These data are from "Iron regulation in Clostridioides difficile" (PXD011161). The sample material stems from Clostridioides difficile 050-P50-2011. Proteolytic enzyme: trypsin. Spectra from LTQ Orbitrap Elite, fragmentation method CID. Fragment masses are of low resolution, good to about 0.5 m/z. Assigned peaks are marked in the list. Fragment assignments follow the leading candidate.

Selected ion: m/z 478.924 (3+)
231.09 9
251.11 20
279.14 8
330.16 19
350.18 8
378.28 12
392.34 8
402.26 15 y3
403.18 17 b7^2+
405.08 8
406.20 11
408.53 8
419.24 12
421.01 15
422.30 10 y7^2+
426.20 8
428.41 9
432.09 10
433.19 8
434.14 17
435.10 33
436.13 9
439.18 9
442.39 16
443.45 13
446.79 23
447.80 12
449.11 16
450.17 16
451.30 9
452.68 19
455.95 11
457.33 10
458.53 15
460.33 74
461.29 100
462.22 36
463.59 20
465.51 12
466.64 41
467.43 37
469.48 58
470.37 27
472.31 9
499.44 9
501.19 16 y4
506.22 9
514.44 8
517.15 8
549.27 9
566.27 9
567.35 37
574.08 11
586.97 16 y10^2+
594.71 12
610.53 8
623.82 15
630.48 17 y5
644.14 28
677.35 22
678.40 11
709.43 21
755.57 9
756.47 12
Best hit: VYTEVNVEVLNR
P(correct): 0.90
Also possible: none found
Formula: C63H103N17O21
Calculated mass: 1433.7514 Da
Matched intensity: 8%
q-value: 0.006